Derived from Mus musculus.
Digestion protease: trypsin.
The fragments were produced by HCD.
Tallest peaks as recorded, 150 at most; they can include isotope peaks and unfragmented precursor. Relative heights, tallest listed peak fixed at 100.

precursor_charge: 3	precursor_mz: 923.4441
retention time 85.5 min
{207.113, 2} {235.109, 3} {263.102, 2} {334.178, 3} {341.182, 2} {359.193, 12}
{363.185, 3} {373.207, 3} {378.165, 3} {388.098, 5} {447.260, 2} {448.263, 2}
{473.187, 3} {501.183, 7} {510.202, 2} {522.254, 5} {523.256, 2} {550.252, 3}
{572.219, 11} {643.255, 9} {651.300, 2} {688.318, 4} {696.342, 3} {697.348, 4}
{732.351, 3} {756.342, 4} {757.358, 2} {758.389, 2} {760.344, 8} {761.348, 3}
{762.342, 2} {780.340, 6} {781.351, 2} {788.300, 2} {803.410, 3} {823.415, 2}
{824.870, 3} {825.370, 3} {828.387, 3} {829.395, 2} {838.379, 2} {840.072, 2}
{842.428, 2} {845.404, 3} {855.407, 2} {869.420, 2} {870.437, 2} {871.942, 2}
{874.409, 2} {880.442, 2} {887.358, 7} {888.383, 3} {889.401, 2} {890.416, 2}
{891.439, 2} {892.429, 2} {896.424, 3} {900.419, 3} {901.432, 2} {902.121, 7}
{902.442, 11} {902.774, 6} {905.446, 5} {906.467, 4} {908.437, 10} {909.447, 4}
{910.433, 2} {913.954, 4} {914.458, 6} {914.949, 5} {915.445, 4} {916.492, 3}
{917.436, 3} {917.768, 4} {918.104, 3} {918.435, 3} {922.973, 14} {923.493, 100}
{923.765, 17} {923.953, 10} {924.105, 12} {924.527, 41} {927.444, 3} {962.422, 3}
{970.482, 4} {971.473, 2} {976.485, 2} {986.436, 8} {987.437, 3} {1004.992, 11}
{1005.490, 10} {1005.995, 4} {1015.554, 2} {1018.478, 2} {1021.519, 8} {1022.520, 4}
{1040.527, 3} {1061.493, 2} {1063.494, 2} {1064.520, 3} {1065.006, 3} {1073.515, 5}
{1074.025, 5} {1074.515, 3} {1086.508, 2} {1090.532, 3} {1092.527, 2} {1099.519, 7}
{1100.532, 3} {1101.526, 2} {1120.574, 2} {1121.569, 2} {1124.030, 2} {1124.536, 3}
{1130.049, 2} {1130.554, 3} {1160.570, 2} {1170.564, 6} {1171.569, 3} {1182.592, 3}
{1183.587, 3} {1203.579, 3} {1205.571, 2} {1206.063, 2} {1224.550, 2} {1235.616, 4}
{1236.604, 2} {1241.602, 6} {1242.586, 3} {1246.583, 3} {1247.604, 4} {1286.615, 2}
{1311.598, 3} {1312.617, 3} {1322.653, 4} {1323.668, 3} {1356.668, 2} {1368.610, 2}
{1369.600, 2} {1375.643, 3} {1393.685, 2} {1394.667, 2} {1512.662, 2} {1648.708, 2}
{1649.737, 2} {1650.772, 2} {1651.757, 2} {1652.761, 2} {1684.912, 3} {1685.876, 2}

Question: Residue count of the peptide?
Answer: A total of 23 residues.

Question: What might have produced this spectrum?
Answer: {"FSQM(+15.99)LHPIFEEASDVIKEEYPDK": "99%"}

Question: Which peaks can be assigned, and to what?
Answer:
ion	m/z
a2	207.113
b2	235.109
y3-H2O	341.182
y3	359.193
b4	510.202
y4	522.254
y4 M+1	523.256
internal KEEY	550.252
y5	651.300
b11^2	688.318
b6-CH4SO	696.342
y12^2	697.348
a6	732.351
b6	760.344
b6 M+1	761.348
y6-H2O	762.342
y6	780.340
b14^2	824.870
b14^2 M+1	825.370
y21^3	845.404
b15^2	874.409
y7-H2O	890.416
y7	908.437
y7 M+1	909.447
prec-H2O^3	917.436
prec-H2O^3 M+1	917.768
prec-H2O^3 M+2	918.104
prec-H2O^3 M+3	918.435
b8	970.482
y17^2	1004.992
y17^2 M+1	1005.490
y17^2 M+2	1005.995
y8	1021.519
y8 M+1	1022.520
y18-H2O^2	1064.520
y18-NH3^2	1065.006
y18^2	1073.515
y18^2 M+1	1074.025
b9-H2O	1099.519
b9-H2O M+1	1100.532
b9-H2O M+2	1101.526
y9	1120.574
y9 M+1	1121.569
b19^2	1124.030
b19^2 M+1	1124.536
y19^2	1130.049
y19^2 M+1	1130.554
b10-CH4SO	1182.592
b10-CH4SO M+1	1183.587
y20^2	1203.579
b20^2	1205.571
b20^2 M+1	1206.063
y10	1235.616
b10	1246.583
b22^2	1311.598
y11	1322.653
y11 M+1	1323.668
b11	1375.643
y12	1393.685
b14	1648.708